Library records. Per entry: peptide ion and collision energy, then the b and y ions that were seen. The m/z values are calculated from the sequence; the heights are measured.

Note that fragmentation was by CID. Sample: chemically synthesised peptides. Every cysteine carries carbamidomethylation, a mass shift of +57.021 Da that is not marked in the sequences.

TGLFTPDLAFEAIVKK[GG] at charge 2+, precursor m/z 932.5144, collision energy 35
m/z:261.156; int:1; ann:y1
m/z:272.160; int:2; ann:b3
m/z:389.251; int:16; ann:y2
m/z:419.229; int:3; ann:b4
m/z:488.319; int:13; ann:y3
m/z:520.277; int:9; ann:b5
m/z:601.403; int:7; ann:y4
m/z:672.440; int:13; ann:y5
m/z:672.880; int:12; ann:y11++
m/z:723.404; int:11; ann:y12++
m/z:732.356; int:2; ann:b7
m/z:796.938; int:14; ann:y13++
m/z:801.483; int:10; ann:y6
m/z:802.440; int:3; ann:b15++
m/z:845.440; int:4; ann:b8
m/z:853.480; int:5; ann:y14++
m/z:881.991; int:2; ann:y15++
m/z:916.477; int:5; ann:b9
m/z:948.551; int:16; ann:y7
m/z:1019.588; int:16; ann:y8
m/z:1063.546; int:3; ann:b10
m/z:1132.672; int:8; ann:y9
m/z:1192.589; int:3; ann:b11
m/z:1247.699; int:4; ann:y10
m/z:1263.626; int:4; ann:b12
m/z:1344.752; int:100; ann:y11
m/z:1376.710; int:5; ann:b13
m/z:1445.800; int:19; ann:y12
m/z:1475.778; int:7; ann:b14
m/z:1592.868; int:3; ann:y13
m/z:1603.873; int:3; ann:b15

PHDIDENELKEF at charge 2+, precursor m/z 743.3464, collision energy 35
m/z:235.119; int:13; ann:b2
m/z:295.129; int:2; ann:y2
m/z:350.146; int:5; ann:b3
m/z:354.153; int:2; ann:b6++
m/z:423.224; int:13; ann:y3
m/z:463.230; int:8; ann:b4
m/z:475.696; int:4; ann:b8++
m/z:512.235; int:2; ann:y8++
m/z:532.238; int:4; ann:b9++
m/z:536.308; int:12; ann:y4
m/z:568.777; int:5; ann:y9++
m/z:578.257; int:22; ann:b5
m/z:596.286; int:13; ann:b10++
m/z:626.291; int:2; ann:y10++
m/z:660.807; int:100; ann:b11++
m/z:665.350; int:9; ann:y5
m/z:694.820; int:36; ann:y11++
m/z:707.299; int:12; ann:b6
m/z:779.393; int:7; ann:y6
m/z:821.342; int:6; ann:b7
m/z:908.436; int:18; ann:y7
m/z:950.385; int:26; ann:b8
m/z:1023.463; int:14; ann:y8
m/z:1063.469; int:64; ann:b9
m/z:1136.547; int:13; ann:y9
m/z:1191.564; int:20; ann:b10
m/z:1251.574; int:31; ann:y10

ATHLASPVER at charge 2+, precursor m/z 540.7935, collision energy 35
m/z:175.119; int:2; ann:y1
m/z:304.162; int:1; ann:y2
m/z:310.151; int:19; ann:b3
m/z:423.235; int:22; ann:b4
m/z:453.738; int:2; ann:b9++
m/z:454.751; int:100; ann:y8++
m/z:494.272; int:21; ann:b5
m/z:500.283; int:12; ann:y4
m/z:505.275; int:8; ann:y9++
m/z:581.304; int:6; ann:b6
m/z:587.315; int:28; ann:y5
m/z:658.352; int:66; ann:y6
m/z:771.436; int:31; ann:y7
m/z:906.468; int:3; ann:b9
m/z:908.495; int:3; ann:y8

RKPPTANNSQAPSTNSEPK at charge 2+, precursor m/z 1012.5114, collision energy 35
m/z:285.203; int:3; ann:b2
m/z:460.240; int:5; ann:y4
m/z:465.730; int:2; ann:y9++
m/z:574.283; int:5; ann:y5
m/z:580.357; int:2; ann:b5
m/z:583.307; int:1; ann:b11++
m/z:651.394; int:8; ann:b6
m/z:675.331; int:5; ann:y6
m/z:765.437; int:4; ann:b7
m/z:782.895; int:2; ann:b15++
m/z:826.411; int:5; ann:b16++
m/z:859.416; int:66; ann:y8
m/z:870.413; int:5; ann:y17++
m/z:879.480; int:8; ann:b8
m/z:890.932; int:100; ann:b17++
m/z:930.453; int:25; ann:y9
m/z:934.461; int:2; ann:y18++
m/z:966.512; int:8; ann:b9
m/z:1094.570; int:22; ann:b10
m/z:1145.543; int:4; ann:y11
m/z:1165.607; int:72; ann:b11
m/z:1259.586; int:2; ann:y12
m/z:1262.660; int:1; ann:b12
m/z:1349.692; int:6; ann:b13
m/z:1373.629; int:5; ann:y13
m/z:1564.783; int:9; ann:b15
m/z:1642.767; int:2; ann:y16
m/z:1651.815; int:1; ann:b16
m/z:1739.819; int:16; ann:y17
m/z:1780.857; int:19; ann:b17

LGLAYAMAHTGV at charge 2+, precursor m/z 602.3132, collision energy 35
m/z:276.155; int:9; ann:y3
m/z:284.197; int:15; ann:b3
m/z:343.668; int:1; ann:y7++
m/z:355.234; int:22; ann:b4
m/z:413.214; int:27; ann:y4
m/z:425.200; int:3; ann:y8++
m/z:460.718; int:2; ann:y9++
m/z:464.739; int:5; ann:b9++
m/z:484.251; int:45; ann:y5
m/z:515.263; int:14; ann:b10++
m/z:517.260; int:22; ann:y10++
m/z:518.297; int:31; ann:b5
m/z:543.774; int:46; ann:b11++
m/z:545.771; int:7; ann:y11++
m/z:589.334; int:28; ann:b6
m/z:615.292; int:48; ann:y6
m/z:686.329; int:100; ann:y7
m/z:720.375; int:21; ann:b7
m/z:791.412; int:19; ann:b8
m/z:849.392; int:98; ann:y8
m/z:920.429; int:49; ann:y9
m/z:928.471; int:27; ann:b9
m/z:1029.519; int:5; ann:b10
m/z:1033.514; int:7; ann:y10
m/z:1086.540; int:9; ann:b11
m/z:1090.535; int:5; ann:y11

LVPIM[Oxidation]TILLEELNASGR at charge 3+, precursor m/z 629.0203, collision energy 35
m/z:213.160; int:15; ann:b2
m/z:232.140; int:34; ann:y2
m/z:309.172; int:2; ann:y6++
m/z:310.213; int:3; ann:b3
m/z:319.172; int:36; ann:y3
m/z:373.693; int:5; ann:y7++
m/z:390.210; int:29; ann:y4
m/z:423.297; int:3; ann:b4
m/z:438.215; int:7; ann:y8++
m/z:494.757; int:19; ann:y9++
m/z:504.252; int:83; ann:y5
m/z:551.299; int:15; ann:y10++
m/z:570.332; int:34; ann:b5
m/z:607.841; int:22; ann:y11++
m/z:617.337; int:100; ann:y6
m/z:671.380; int:5; ann:b6
m/z:731.882; int:5; ann:y13++
m/z:746.379; int:19; ann:y7
m/z:784.464; int:80; ann:b7
m/z:836.951; int:92; ann:y15++
m/z:875.422; int:14; ann:y8
m/z:897.548; int:20; ann:b8
m/z:988.506; int:3; ann:y9
m/z:1010.632; int:15; ann:b9
m/z:1101.590; int:3; ann:y10
m/z:1139.674; int:10; ann:b10
m/z:1268.717; int:15; ann:b11

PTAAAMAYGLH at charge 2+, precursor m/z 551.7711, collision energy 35
m/z:156.077; int:7; ann:y1
m/z:199.108; int:2; ann:b2
m/z:269.161; int:30; ann:y2
m/z:270.145; int:5; ann:b3
m/z:326.182; int:3; ann:y3
m/z:341.182; int:5; ann:b4
m/z:412.219; int:4; ann:b5
m/z:489.246; int:7; ann:y4
m/z:543.260; int:39; ann:b6
m/z:560.283; int:4; ann:y5
m/z:614.297; int:3; ann:b7
m/z:691.323; int:12; ann:y6
m/z:762.360; int:12; ann:y7
m/z:777.360; int:2; ann:b8
m/z:833.397; int:6; ann:y8
m/z:834.381; int:53; ann:b9
m/z:904.435; int:15; ann:y9
m/z:947.466; int:100; ann:b10
m/z:1005.482; int:4; ann:y10

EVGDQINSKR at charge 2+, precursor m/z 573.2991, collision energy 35
m/z:175.119; int:8; ann:y1
m/z:373.219; int:69; ann:y6++
m/z:390.246; int:15; ann:y3
m/z:459.244; int:100; ann:y8++
m/z:504.289; int:46; ann:y4
m/z:508.778; int:54; ann:y9++
m/z:617.373; int:31; ann:y5
m/z:745.432; int:46; ann:y6
m/z:917.480; int:38; ann:y8

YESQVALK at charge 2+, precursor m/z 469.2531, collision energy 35
m/z:147.113; int:3; ann:y1
m/z:260.197; int:3; ann:y2
m/z:293.113; int:40; ann:b2
m/z:331.234; int:4; ann:y3
m/z:380.145; int:4; ann:b3
m/z:430.302; int:3; ann:y4
m/z:558.361; int:4; ann:y5
m/z:607.272; int:2; ann:b5
m/z:645.393; int:100; ann:y6
m/z:678.309; int:2; ann:b6
m/z:774.436; int:7; ann:y7
m/z:791.393; int:4; ann:b7

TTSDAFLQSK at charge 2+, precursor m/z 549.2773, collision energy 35
m/z:203.103; int:23; ann:b2
m/z:234.145; int:11; ann:y2
m/z:362.203; int:15; ann:y3
m/z:405.162; int:7; ann:b4
m/z:448.230; int:7; ann:y8++
m/z:475.287; int:25; ann:y4
m/z:476.199; int:14; ann:b5
m/z:498.753; int:12; ann:y9++
m/z:622.356; int:32; ann:y5
m/z:623.267; int:15; ann:b6
m/z:693.393; int:15; ann:y6
m/z:736.351; int:10; ann:b7
m/z:808.420; int:12; ann:y7
m/z:864.410; int:8; ann:b8
m/z:895.452; int:100; ann:y8
m/z:951.442; int:8; ann:b9
m/z:996.500; int:1; ann:y9

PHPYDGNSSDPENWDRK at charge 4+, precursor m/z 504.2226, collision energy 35
m/z:235.119; int:11; ann:b2
m/z:305.635; int:6; ann:b5++
m/z:334.145; int:4; ann:b6++
m/z:359.685; int:3; ann:y5++
m/z:382.844; int:5; ann:y9+++
m/z:391.167; int:12; ann:b7++
m/z:411.855; int:7; ann:y10+++
m/z:434.683; int:6; ann:b8++
m/z:449.869; int:4; ann:y11+++
m/z:472.733; int:26; ann:y7++
m/z:478.199; int:1; ann:b9++
m/z:495.235; int:100; ann:b4
m/z:530.246; int:14; ann:y8++
m/z:535.712; int:7; ann:b10++
m/z:573.762; int:17; ann:y9++
m/z:593.924; int:5; ann:y15+++
m/z:610.262; int:5; ann:b5
m/z:617.278; int:26; ann:y10++
m/z:639.610; int:1; ann:y16+++
m/z:667.283; int:4; ann:b6
m/z:674.300; int:5; ann:y11++
m/z:702.811; int:2; ann:y12++
m/z:781.326; int:3; ann:b7
m/z:847.406; int:2; ann:y6

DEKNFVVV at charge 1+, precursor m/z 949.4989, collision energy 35
m/z:373.172; int:3; ann:b3
m/z:487.215; int:5; ann:b4
m/z:634.283; int:18; ann:b5
m/z:705.429; int:12; ann:y6
m/z:733.352; int:72; ann:b6
m/z:832.420; int:100; ann:b7
m/z:834.472; int:17; ann:y7

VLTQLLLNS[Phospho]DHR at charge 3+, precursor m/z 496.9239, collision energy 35
m/z:156.593; int:1; ann:y2++
m/z:175.119; int:2; ann:y1
m/z:213.160; int:8; ann:b2
m/z:214.106; int:2; ann:y3++
m/z:312.178; int:2; ann:y2
m/z:314.207; int:4; ann:b3
m/z:354.627; int:1; ann:y5++
m/z:411.169; int:4; ann:y6++
m/z:442.266; int:3; ann:b4
m/z:467.711; int:12; ann:y7++
m/z:524.253; int:4; ann:y8++
m/z:588.282; int:2; ann:y9++
m/z:594.203; int:1; ann:y4
m/z:638.806; int:100; ann:y10++
m/z:695.348; int:12; ann:y11++
m/z:708.246; int:2; ann:y5

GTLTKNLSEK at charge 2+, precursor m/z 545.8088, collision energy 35
m/z:159.076; int:2; ann:b2
m/z:272.160; int:2; ann:b3
m/z:276.155; int:8; ann:y2
m/z:359.708; int:5; ann:y6++
m/z:363.187; int:28; ann:y3
m/z:373.208; int:21; ann:b4
m/z:408.235; int:1; ann:b8++
m/z:410.232; int:33; ann:y7++
m/z:466.774; int:94; ann:y8++
m/z:472.756; int:2; ann:b9++
m/z:476.271; int:12; ann:y4
m/z:501.303; int:4; ann:b5
m/z:517.298; int:21; ann:y9++
m/z:590.314; int:71; ann:y5
m/z:615.346; int:6; ann:b6
m/z:718.409; int:67; ann:y6
m/z:728.430; int:14; ann:b7
m/z:815.462; int:10; ann:b8
m/z:819.457; int:100; ann:y7
m/z:932.541; int:20; ann:y8
m/z:944.505; int:25; ann:b9